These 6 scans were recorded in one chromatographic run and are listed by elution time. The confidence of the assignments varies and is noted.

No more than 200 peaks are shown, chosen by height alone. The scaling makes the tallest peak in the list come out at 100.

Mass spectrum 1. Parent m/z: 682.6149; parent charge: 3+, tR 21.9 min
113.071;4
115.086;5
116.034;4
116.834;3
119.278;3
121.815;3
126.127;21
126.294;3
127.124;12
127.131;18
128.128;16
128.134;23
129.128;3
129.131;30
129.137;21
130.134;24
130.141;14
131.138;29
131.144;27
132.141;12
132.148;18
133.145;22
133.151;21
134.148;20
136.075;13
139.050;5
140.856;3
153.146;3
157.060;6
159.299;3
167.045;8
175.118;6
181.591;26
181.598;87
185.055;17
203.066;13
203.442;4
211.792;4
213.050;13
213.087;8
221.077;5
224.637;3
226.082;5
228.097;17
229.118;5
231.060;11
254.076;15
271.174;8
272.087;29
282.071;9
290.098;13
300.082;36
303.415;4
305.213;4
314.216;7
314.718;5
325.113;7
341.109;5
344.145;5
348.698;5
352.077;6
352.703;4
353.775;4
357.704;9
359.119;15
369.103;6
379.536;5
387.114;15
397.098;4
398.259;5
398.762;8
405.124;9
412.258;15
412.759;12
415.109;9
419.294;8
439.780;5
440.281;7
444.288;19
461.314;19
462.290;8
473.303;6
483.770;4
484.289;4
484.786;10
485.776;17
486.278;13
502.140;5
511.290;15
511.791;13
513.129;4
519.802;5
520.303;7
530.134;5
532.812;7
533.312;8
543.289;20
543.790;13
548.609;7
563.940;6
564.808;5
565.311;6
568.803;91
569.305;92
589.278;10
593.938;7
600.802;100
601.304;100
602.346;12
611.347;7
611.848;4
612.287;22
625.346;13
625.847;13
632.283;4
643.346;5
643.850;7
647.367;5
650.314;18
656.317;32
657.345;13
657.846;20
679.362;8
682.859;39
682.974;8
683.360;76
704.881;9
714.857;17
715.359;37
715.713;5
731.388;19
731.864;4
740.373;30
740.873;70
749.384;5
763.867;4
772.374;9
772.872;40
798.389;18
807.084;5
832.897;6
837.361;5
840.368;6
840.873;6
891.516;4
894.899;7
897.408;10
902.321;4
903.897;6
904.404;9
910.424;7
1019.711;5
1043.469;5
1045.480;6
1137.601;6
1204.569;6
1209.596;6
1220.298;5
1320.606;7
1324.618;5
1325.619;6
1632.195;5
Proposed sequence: [+304.2071]-RPPPAM[+15.9949]DDLDDDSDS[+79.9663]
Reliability: moderate, 65%
Other contenders: [+304.2071]-RPPPAM[+15.9949]DDLDDDS[+79.9663]DS [very weak, 30%]
Same sequence; the site is what is uncertain.
From protein: Prostaglandin E synthase 3 like (Ptges3l, A2A4P5)
Fragment ions (best match): reporter 126.127 | reporter 127.124 | reporter 127.131 | reporter 128.128 | reporter 128.134 | reporter 129.128 | reporter 129.131 | reporter 129.137 | reporter 130.134 | reporter 130.141 | reporter 131.138 | reporter 131.144 | reporter 132.141 | reporter 132.148 | reporter 133.145 | reporter 133.151 | reporter 134.148 | y2-H3PO4 203.066 | b2-NH3(2+) 271.174 | y3-H3PO4 290.098 | cleaved tag 305.213 | y4-H3PO4 405.124 | b5(2+) 412.258 | b5(2+) iso1 412.759 | b1 461.314 | b6(2+) 485.776 | b6(2+) iso1 486.278 | b7(2+) 543.289 | b7(2+) iso1 543.790 | b8(2+) 600.802 | b8(2+) iso1 601.304 | b9(2+) 657.345 | b9(2+) iso1 657.846 | b10(2+) 714.857 | b11(2+) 772.374

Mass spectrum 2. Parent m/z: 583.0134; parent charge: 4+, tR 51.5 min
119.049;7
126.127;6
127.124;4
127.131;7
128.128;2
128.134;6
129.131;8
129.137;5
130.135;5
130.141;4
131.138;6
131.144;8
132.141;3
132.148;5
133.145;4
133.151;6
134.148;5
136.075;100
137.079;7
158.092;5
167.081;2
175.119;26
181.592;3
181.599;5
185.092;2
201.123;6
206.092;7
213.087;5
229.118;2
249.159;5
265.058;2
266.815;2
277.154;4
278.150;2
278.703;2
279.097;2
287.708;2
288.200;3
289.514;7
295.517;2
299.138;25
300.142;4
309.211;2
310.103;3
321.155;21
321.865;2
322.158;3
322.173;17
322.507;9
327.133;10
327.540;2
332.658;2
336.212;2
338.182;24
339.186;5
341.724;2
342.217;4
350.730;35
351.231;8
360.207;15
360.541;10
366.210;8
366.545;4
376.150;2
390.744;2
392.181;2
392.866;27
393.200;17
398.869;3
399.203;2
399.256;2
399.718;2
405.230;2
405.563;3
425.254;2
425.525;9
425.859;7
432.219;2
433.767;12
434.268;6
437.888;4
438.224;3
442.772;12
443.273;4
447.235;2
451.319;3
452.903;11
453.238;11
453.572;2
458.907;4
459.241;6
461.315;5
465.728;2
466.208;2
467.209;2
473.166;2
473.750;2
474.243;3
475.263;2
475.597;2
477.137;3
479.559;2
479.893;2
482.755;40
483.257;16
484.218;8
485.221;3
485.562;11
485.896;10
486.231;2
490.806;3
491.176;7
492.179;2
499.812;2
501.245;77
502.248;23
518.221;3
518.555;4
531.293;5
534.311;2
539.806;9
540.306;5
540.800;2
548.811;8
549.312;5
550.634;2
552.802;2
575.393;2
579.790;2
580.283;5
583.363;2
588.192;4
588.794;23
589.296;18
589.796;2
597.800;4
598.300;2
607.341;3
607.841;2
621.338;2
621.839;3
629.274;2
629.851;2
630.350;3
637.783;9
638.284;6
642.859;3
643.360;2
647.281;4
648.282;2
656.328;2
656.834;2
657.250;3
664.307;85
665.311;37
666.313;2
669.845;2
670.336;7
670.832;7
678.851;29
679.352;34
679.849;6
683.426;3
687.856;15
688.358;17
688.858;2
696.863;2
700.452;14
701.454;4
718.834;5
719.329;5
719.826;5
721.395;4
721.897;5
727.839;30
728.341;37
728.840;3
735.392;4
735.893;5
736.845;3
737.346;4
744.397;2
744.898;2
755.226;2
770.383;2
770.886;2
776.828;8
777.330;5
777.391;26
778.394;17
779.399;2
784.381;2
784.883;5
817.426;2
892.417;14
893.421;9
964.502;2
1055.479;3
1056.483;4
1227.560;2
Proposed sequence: [+304.2071]-RRT[+79.9663]PS[+79.9663]PDYDLYYYR
Reliability: very strong, 99%
Other contenders: none close
Modified residues: a TMTpro tag on the N-terminus, phosphorylation on T3 and phosphorylation on S5; From protein: Titin (Ttn, A2ASS6)
Fragment ions: reporter 126.127 | reporter 127.124 | reporter 127.131 | reporter 128.128 | reporter 128.134 | reporter 129.131 | reporter 129.137 | reporter 130.135 | reporter 130.141 | reporter 131.138 | reporter 131.144 | reporter 132.141 | reporter 132.148 | reporter 133.145 | reporter 133.151 | reporter 134.148 | Y immonium 136.075 | Y immonium iso1 137.079 | y1-NH3 158.092 | y1 175.119 | int(PD-CO) 185.092 | int(DL-CO) 201.123 | int(PD) 213.087 | int(DL) 229.118 | int(LY-CO) 249.159 | int(PS[+79.9663]) 265.058 | b3(3+) 266.815 | int(LY) 277.154 | int(DY) 279.097 | int(YY-CO) 299.138 | int(YY-CO) iso1 300.142 | b2(2+) 309.211 | y2-NH3 321.155 | y2-NH3 iso1 322.158 | int(YY) 327.133 | y4(2+) 332.658 | y2 338.182 | y2 iso1 339.186 | b3-H3PO4(2+) 350.730 | b3-H3PO4(2+) iso1 351.231 | int(PDY) 376.150 | int(YDL) 392.181 | b4-H3PO4(2+) 399.256 | b3(2+) 399.718 | b7(3+) 425.525 | b7(3+) iso1 425.859 | b1 461.315 | int(PS[+79.9663]PD) 477.137 | b5-H3PO4(2+) 482.755 | b5-H3PO4(2+) iso1 483.257 | y3-NH3 484.218 | y3-NH3 iso1 485.221 | int(PDYD) 491.176 | int(PDYD) iso1 492.179 | y3 501.245 | y3 iso1 502.248 | b9(3+) 518.221 | b9(3+) iso1 518.555 | b7-H3PO4(2+) 588.794 | b7-H3PO4(2+) iso1 589.296 | b7-H3PO4(2+) iso2 589.796 | b7-NH3(2+) 629.274 | b7(2+) 637.783 | b7(2+) iso1 638.284 | y4-NH3 647.281 | y4-NH3 iso1 648.282 | y4 664.307 | y4 iso1 665.311 | y4 iso2 666.313 | b3-H3PO4 700.452 | b3-H3PO4 iso1 701.454 | b9-H3PO4(2+) 727.839 | b9-H3PO4(2+) iso1 728.341 | b9-H3PO4(2+) iso2 728.840 | int(PS[+79.9663]PDYD) 755.226 | b9(2+) 776.828 | b9(2+) iso1 777.330 | y5 777.391 | y5 iso1 778.394 | y5 iso2 779.399 | b10-H3PO4(2+) 784.381 | y6 892.417 | y6 iso1 893.421 | b5-H3PO4 964.502 | y7 1055.479 | y7 iso1 1056.483

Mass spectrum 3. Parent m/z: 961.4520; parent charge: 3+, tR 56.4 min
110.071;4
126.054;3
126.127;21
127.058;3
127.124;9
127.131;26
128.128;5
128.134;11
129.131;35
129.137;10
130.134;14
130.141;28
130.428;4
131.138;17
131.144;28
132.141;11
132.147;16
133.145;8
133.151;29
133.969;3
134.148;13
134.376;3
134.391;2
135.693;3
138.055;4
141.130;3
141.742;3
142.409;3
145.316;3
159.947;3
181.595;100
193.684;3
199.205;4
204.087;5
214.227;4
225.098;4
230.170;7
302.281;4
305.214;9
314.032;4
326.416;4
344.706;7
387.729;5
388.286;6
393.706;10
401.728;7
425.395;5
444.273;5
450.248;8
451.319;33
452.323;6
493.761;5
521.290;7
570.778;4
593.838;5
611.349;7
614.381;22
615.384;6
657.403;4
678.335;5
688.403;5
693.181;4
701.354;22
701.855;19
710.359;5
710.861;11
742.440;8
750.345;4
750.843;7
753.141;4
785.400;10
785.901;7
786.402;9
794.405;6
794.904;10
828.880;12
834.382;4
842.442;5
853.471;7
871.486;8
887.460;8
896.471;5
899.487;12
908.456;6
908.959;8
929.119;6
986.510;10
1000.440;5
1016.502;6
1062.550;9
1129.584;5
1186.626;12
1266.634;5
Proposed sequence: [+304.2071]-RTGS[+79.9663]NISGASS[+79.9663]DVSLDEQYK[+304.2071]
Reliability: very weak, 30%
Other contenders: [+304.2071]-RTGS[+79.9663]NISGAS[+79.9663]SDVSLDEQYK[+304.2071] [very weak, 20%]; [+304.2071]-RTGS[+79.9663]NIS[+79.9663]GASSDVSLDEQYK[+304.2071] [very weak, 20%]; [+304.2071]-RT[+79.9663]GSNISGASS[+79.9663]DVSLDEQYK[+304.2071] [very weak, 5%]; anything else [very weak, 25%]
Same sequence; the site is what is uncertain.
Fragment ions (best match): reporter 126.127 | reporter 127.124 | reporter 127.131 | reporter 128.128 | reporter 128.134 | reporter 129.131 | reporter 129.137 | reporter 130.134 | reporter 130.141 | reporter 131.138 | reporter 131.144 | reporter 132.141 | reporter 132.147 | reporter 133.145 | reporter 133.151 | reporter 134.148 | cleaved tag 305.214 | b4-H3PO4(2+) 344.706 | b5-H3PO4(2+) 401.728 | y1 451.319 | y1 iso1 452.323 | y5(2+) 493.761 | b8-NH3(2+) 570.778 | y2 614.381 | y2 iso1 615.384 | b4-H3PO4 688.403 | y3 742.440 | b12-H3PO4(2+) 750.345 | b12-H3PO4(2+) iso1 750.843 | y4-H2O 853.471 | y4 871.486 | y5 986.510 | y7 1186.626

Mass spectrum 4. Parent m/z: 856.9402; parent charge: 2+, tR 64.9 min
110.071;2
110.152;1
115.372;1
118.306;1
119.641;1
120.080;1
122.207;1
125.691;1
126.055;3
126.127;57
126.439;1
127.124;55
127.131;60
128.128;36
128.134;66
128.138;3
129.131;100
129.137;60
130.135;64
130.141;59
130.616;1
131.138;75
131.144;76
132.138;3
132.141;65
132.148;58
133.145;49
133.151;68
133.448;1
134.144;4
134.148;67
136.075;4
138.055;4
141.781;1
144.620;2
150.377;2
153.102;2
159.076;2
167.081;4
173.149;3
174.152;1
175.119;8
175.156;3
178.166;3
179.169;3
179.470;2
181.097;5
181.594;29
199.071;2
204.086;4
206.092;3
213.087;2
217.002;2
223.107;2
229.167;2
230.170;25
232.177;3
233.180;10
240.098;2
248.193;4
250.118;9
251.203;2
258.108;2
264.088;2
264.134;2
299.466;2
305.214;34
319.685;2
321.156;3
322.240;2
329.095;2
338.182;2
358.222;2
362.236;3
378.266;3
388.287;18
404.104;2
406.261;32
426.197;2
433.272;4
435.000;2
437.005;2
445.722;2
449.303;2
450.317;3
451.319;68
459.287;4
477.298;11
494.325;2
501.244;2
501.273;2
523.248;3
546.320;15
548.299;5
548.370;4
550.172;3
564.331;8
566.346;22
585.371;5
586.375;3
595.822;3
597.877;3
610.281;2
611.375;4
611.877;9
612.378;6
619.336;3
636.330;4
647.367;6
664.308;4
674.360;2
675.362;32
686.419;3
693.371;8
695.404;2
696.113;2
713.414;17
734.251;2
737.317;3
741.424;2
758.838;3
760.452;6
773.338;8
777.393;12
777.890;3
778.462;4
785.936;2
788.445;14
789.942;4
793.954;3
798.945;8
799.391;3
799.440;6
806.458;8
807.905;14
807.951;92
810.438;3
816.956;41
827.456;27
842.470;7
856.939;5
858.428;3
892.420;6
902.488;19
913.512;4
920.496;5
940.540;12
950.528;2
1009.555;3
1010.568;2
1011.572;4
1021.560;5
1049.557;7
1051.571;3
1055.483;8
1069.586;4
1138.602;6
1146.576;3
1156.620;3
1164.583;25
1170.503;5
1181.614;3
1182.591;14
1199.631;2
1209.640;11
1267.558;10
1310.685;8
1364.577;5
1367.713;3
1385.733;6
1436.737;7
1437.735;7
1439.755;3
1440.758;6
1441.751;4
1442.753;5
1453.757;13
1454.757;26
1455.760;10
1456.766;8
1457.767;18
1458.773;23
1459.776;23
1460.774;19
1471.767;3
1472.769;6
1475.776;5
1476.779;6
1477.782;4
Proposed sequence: [+304.2071]-TAS[+79.9663]EINFDK[+304.2071]
Reliability: very strong, 99%
Other contenders: none close
Modified residues: a TMTpro tag on the N-terminus, phosphorylation on S3 and a TMTpro tag on K9; From protein: Mitogen-activated protein kinase kinase kinase kinase 5 (Map4k5, Q8BPM2)
Fragment ions: F immonium 120.080 | reporter 126.127 | reporter 127.124 | reporter 127.131 | reporter 128.128 | reporter 128.134 | reporter 128.138 | reporter 129.131 | reporter 129.137 | reporter 130.135 | reporter 130.141 | reporter 131.138 | reporter 131.144 | reporter 132.138 | reporter 132.141 | reporter 132.148 | reporter 133.145 | reporter 133.151 | reporter 134.144 | reporter 134.148 | cleaved tag 305.214 | a1 378.266 | b1 406.261 | a2 449.303 | y1 451.319 | b2-H2O 459.287 | b2 477.298 | b3-H3PO4 546.320 | y2 566.346 | y7-NH3(2+) 610.281 | b4-H3PO4 675.362 | y3-H2O 695.404 | y3 713.414 | b4 773.338 | b5-H3PO4 788.445 | parent-H3PO4(2+) 807.951 | y4 827.456 | parent(2+) 856.939 | b6-H3PO4 902.488 | y5 940.540 | b7-H3PO4 1049.557 | y6-H2O 1051.571 | y6 1069.586 | y7-H3PO4 1138.602 | b8-H3PO4 1164.583 | y8-H3PO4 1209.640

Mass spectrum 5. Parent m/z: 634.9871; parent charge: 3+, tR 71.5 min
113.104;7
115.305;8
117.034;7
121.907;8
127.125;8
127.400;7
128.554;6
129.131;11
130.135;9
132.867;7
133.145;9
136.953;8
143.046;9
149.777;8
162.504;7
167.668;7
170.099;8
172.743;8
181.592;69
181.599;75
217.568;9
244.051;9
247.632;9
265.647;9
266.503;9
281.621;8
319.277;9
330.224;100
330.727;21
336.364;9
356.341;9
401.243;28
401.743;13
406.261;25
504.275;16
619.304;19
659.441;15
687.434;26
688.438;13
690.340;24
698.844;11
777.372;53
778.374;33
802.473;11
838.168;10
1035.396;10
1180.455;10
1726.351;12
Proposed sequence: [+304.2071]-TVS[+79.9663]LNNLSADEVTR
Reliability: strong, 90%
Other contenders: none close
Modified residues: a TMTpro tag on the N-terminus and phosphorylation on S3; From protein: NADH dehydrogenase [ubiquinone] 1 alpha subcomplex subunit 2 (Ndufa2, Q9CQ75)
Fragment ions: reporter 127.125 | reporter 129.131 | reporter 130.135 | reporter 133.145 | b1 406.261 | y4 504.275 | y5 619.304 | b4-H3PO4 687.434 | b4-H3PO4 iso1 688.438 | y6 690.340 | y7 777.372 | y7 iso1 778.374

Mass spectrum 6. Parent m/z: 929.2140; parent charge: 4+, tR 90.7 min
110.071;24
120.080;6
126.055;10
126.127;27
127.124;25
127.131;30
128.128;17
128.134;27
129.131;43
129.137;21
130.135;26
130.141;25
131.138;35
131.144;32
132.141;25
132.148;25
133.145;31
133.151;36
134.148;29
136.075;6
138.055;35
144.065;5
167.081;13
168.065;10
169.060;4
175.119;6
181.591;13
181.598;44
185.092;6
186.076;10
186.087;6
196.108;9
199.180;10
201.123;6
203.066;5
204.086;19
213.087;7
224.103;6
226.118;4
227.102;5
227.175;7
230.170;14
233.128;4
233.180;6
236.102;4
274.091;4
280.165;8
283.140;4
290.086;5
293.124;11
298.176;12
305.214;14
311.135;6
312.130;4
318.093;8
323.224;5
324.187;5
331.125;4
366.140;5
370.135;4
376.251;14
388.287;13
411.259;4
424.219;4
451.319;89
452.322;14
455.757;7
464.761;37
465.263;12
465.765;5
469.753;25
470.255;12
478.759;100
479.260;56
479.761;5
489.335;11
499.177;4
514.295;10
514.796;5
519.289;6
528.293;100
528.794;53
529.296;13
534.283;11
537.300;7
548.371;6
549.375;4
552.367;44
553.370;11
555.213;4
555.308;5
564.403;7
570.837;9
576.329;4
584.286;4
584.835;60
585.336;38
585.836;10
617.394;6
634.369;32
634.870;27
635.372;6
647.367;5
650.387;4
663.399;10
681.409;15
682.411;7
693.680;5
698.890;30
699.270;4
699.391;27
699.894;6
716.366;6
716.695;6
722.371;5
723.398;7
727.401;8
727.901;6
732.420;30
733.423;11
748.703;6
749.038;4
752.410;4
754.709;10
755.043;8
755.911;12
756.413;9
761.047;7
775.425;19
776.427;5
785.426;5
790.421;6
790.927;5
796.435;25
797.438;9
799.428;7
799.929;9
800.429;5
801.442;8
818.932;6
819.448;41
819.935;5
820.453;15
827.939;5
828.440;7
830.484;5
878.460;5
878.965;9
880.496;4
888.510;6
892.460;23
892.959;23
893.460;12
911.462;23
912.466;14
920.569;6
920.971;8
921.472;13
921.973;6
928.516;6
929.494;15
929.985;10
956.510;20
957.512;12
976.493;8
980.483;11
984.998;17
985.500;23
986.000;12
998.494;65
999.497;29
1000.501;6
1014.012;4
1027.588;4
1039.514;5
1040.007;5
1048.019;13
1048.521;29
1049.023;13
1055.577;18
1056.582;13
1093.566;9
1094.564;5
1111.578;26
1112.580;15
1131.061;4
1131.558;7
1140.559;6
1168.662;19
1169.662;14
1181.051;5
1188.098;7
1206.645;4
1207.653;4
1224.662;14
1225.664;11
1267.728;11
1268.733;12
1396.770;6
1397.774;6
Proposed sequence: [+304.2071]-ALQDSHVIVEGGSGEGQGS[+79.9663]PSLLLSDDETK[+304.2071]
Reliability: strong, 95%
Other contenders: none close
Modified residues: a TMTpro tag on the N-terminus, phosphorylation on S19 and a TMTpro tag on K30; From protein: TBC1 domain family member 9B (Tbc1d9b, Q5SVR0)
Fragment ions: H immonium 110.071 | reporter 126.127 | reporter 127.124 | reporter 127.131 | reporter 128.128 | reporter 128.134 | reporter 129.131 | reporter 129.137 | reporter 130.135 | reporter 130.141 | reporter 131.138 | reporter 131.144 | reporter 132.141 | reporter 132.148 | reporter 133.145 | reporter 133.151 | reporter 134.148 | int(PS-H2O) 167.081 | int(PS) 185.092 | int(GQ) 186.087 | int(LL-CO) 199.180 | int(SL) 201.123 | int(DS) 203.066 | int(LL) 227.175 | int(PSL-H2O) 280.165 | int(PSL) 298.176 | cleaved tag 305.214 | int(SDD) 318.093 | int(QDS) 331.125 | b1 376.251 | int(PSLL) 411.259 | y1 451.319 | y1 iso1 452.322 | b6-H2O(2+) 469.753 | b6-H2O(2+) iso1 470.255 | b6(2+) 478.759 | b6(2+) iso1 479.260 | b6(2+) iso2 479.761 | b2 489.335 | b7-H2O(2+) 519.289 | b7(2+) 528.293 | b7(2+) iso1 528.794 | b7(2+) iso2 529.296 | y2 552.367 | y2 iso1 553.370 | b8(2+) 584.835 | b8(2+) iso1 585.336 | b8(2+) iso2 585.836 | b3 617.394 | b9(2+) 634.369 | b9(2+) iso1 634.870 | b9(2+) iso2 635.372 | y3-H2O 663.399 | y3 681.409 | y3 iso1 682.411 | b10(2+) 698.890 | b10(2+) iso1 699.391 | b10(2+) iso2 699.894 | b11(2+) 727.401 | b11(2+) iso1 727.901 | b4 732.420 | b4 iso1 733.423 | y11-H2O(2+) 752.410 | b12(2+) 755.911 | b12(2+) iso1 756.413 | b13-H2O(2+) 790.421 | b13-H2O(2+) iso1 790.927 | y4 796.435 | y4 iso1 797.438 | b13(2+) 799.428 | b13(2+) iso1 799.929 | b13(2+) iso2 800.429 | b5-H2O 801.442 | b14-H2O(2+) 818.932 | b5 819.448 | b5 iso1 820.453 | b14(2+) 827.939 | b14(2+) iso1 828.440 | b15(2+) 892.460 | b15(2+) iso1 892.959 | b15(2+) iso2 893.460 | y5 911.462 | y5 iso1 912.466 | b16(2+) 920.971 | b16(2+) iso1 921.472 | b16(2+) iso2 921.973 | a6 928.516 | b6 956.510 | b6 iso1 957.512 | b17-NH3(2+) 976.493 | y6-H2O 980.483 | b17(2+) 984.998 | b17(2+) iso1 985.500 | b17(2+) iso2 986.000 | y6 998.494 | y6 iso1 999.497 | y6 iso2 1000.501 | a7 1027.588 | b19-H3PO4(2+) 1048.019 | b19-H3PO4(2+) iso1 1048.521 | b19-H3PO4(2+) iso2 1049.023 | b7 1055.577 | b7 iso1 1056.582 | y7-H2O 1093.566 | y7-H2O iso1 1094.564 | y7 1111.578 | y7 iso1 1112.580 | b8 1168.662 | b8 iso1 1169.662 | y8-H2O 1206.645 | y8-H2O iso1 1207.653 | y8 1224.662 | y8 iso1 1225.664 | b9 1267.728 | b9 iso1 1268.733 | b10 1396.770 | b10 iso1 1397.774

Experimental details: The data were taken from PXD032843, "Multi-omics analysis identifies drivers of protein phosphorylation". The sample derives from Mus musculus. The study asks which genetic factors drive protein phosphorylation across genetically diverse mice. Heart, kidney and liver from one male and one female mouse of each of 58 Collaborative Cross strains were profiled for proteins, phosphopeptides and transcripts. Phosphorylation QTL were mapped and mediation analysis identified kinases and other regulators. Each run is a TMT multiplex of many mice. Sample details: strain: Collaborative Cross strains (mixed in multiplex); material: heart; treatment: fasted 6 hours; extract: Fe-NTA phosphopeptide enrichment; multiplexed samples: male and female mice of 58 Collaborative Cross strains plus pooled reference. Cleavage enzyme: trypsin. Frag. method: HCD.